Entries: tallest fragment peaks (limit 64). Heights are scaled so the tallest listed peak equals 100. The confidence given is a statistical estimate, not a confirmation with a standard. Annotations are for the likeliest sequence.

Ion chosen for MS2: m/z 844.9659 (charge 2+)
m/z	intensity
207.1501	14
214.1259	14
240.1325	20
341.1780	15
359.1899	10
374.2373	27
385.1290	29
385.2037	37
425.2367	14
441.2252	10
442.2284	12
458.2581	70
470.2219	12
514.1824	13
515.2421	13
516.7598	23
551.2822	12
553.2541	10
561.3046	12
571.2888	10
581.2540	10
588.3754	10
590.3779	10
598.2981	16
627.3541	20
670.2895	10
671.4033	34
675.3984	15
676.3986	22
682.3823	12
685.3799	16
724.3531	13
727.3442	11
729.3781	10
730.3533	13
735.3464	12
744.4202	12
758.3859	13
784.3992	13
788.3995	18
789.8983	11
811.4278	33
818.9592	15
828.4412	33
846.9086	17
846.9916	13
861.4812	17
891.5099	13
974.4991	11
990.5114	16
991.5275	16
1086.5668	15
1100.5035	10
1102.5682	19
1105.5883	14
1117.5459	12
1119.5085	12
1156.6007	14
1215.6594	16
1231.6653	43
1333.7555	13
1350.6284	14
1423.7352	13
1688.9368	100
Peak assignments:
374.2373 → y3
588.3754 → y5
675.3984 → y6
861.4812 → y7
990.5114 → y8
1231.6653 → y10
359.1899 → b3
458.2581 → b4
828.4412 → b7
551.2822 → b9++
341.1780 → b3-H2O
441.2252 → b4-NH3
682.3823 → b6-NH3
811.4278 → b7-NH3
Putative peptide: TKEVIQEWSLTNIK
Match confidence: 99%
Other possibilities: none found
Chemical formula: C76H125N19O24 | Precursor error: +1.6 ppm | Explained intensity: 28% | Backbone bonds with an ion: 7 of 13 | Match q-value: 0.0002 | Neutral mass: 1687.917 Da

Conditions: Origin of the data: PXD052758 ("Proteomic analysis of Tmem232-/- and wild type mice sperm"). Material from Mus musculus was analysed. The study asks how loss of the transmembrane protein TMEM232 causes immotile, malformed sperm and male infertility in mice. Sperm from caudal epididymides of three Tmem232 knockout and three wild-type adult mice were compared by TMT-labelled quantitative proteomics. Conditions of this sample: material: sperm from caudal epididymis; time: 8 weeks old; multiplexed genotypes: Tmem232 knockout and wild type. The proteins had been digested by trypsin. MS used: timsTOF Pro. These are deconvoluted peaks, so an ion of higher charge, the precursor included, can appear at its 1+ m/z.